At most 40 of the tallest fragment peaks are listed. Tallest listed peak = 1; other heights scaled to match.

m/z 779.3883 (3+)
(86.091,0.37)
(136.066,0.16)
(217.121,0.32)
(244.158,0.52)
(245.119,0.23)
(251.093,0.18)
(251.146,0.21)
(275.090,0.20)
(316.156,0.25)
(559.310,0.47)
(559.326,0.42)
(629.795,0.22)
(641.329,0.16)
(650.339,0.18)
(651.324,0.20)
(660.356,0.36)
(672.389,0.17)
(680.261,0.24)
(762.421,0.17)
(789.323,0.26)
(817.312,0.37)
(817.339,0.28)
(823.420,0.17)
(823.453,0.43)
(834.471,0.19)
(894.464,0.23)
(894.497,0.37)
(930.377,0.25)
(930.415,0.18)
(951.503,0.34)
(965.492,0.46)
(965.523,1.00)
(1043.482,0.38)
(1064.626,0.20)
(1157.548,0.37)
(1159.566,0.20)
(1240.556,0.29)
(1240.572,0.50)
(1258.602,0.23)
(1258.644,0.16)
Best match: [Gln->pyro-Glu]-QYGANYHLLNTIAAYTPFAPK [secure]
Precursor error: -8.8 ppm; Share of listed intensity explained: 36%; Bonds covered: 10 of 20; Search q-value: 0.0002
Ions assigned:
y(5): 559.33
b(11)(2+): 629.80
b(6): 680.26
b(7): 817.34
y(7): 823.42
y(8): 894.46
b(8): 930.42
y(9): 965.52
b(9): 1043.48
b(10): 1157.55
b(11)-18: 1240.57
b(11): 1258.60

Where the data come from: Recorded for this sample: organism: Helicobacter pylori. The peptides result from digestion with trypsin.